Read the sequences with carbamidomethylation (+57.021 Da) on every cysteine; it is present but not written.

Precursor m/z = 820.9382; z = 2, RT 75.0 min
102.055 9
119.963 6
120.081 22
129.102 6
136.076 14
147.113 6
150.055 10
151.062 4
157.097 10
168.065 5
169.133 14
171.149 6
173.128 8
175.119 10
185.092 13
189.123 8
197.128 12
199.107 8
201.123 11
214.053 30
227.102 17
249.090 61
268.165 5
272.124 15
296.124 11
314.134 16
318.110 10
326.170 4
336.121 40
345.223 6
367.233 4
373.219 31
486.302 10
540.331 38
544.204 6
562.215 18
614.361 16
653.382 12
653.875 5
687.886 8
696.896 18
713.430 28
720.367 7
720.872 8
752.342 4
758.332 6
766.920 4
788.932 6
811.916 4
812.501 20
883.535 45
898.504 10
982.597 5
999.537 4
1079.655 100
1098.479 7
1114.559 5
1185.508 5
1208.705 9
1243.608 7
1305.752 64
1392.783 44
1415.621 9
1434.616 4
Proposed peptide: TM[+15.9949]SPEPVAVVQLPTR
Est. probability: 0.99
Mods: oxidation on M2
Elemental formula: C71H121N19O23S
Precursor error: +0.9 ppm
Share of listed intensity explained: 76%
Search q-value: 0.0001
Order not shown by the fragments: T1-M2, P13-T14
Labelled peaks:
y10 1079.655
y12 1305.752
b2 249.090
y8 883.535
y13 1392.783
b3 336.121
y10(2+) 540.331
y3 373.219
y6 713.430
y7 812.501
y13(2+) 696.896
b5 562.215
internal PE 227.102
y5 614.361
internal SPE 314.134
b3-CH4SO 272.124
internal PV-CO 169.133
b2-CH4SO 185.092
y12(2+) 653.382
internal PV 197.128
internal SPE-H2O 296.124
y1 175.119
y4 486.302
b3-H2O 318.110
y11 1208.705
imm. E 102.055
y13-H2O(2+) 687.886
internal PT 199.107
b7 758.332
b5-H2O 544.204
precursor-CH4SO(2+) 788.932
y9 982.597
internal PVA 268.165
internal EPV 326.170
internal PVAV 367.233

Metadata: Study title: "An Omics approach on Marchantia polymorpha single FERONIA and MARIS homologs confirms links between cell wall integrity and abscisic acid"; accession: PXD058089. The material is from Marchantia polymorpha. Digestion was done with trypsin. Instrument and fragmentation method: Q Exactive Plus, HCD.